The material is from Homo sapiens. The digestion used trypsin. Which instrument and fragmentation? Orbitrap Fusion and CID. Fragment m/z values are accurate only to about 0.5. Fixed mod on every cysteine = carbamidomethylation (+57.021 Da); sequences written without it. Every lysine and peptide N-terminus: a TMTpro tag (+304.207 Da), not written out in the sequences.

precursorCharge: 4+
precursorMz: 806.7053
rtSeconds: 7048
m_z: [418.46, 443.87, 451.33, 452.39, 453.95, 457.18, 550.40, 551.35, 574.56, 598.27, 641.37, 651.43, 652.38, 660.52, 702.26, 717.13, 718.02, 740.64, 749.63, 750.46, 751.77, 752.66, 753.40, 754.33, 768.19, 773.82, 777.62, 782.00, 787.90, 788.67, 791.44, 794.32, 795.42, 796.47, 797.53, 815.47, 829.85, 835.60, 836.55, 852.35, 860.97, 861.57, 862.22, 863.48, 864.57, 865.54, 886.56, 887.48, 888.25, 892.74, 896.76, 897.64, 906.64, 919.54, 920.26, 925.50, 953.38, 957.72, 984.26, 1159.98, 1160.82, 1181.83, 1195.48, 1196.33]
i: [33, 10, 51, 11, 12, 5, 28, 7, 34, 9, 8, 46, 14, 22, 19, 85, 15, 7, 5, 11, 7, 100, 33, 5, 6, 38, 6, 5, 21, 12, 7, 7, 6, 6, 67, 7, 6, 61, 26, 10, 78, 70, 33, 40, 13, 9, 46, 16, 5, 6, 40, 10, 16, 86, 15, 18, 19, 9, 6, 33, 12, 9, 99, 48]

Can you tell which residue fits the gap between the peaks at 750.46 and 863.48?
With a residue mass of 113.08, leucine or isoleucine (L/I) matches the gap of 113.02.

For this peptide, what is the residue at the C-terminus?
Lysine, written K.

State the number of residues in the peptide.
Peptide length = 22 residues.

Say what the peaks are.
451.33 [y(1)+ +K] | 550.40 [y(2)+ +V] | 651.43 [y(3)+ +T] | 835.60 [y(5)+ +PS] | 418.46 [y(5)++] | 906.64 [y(6)+ +A] | 453.95 [y(6)++] | 860.97 [y(11)++] | 574.56 [y(11)+++] | 896.76 [y(12)++ +A] | 598.27 [y(12)+++] | 953.38 [y(13)++ +I] | 787.90 [y(17)+++] | 750.46 [b(4)+] | 863.48 [b(5)+ +L] | 660.52 [b(9)++] | 752.66 [b(11)++ +IA] | 1159.98 [b(16)++] | 1195.48 [b(17)++ +A] | 452.39 [y(1)+ isotope] | 652.38 [y(3)+ isotope] | 864.57 [b(5)+ isotope]

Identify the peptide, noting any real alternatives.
{"DMAQLPETEIAPAKDVAPSTVK": "very strong, 99%"}

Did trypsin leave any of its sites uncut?
Number missed: 1, directly after K14.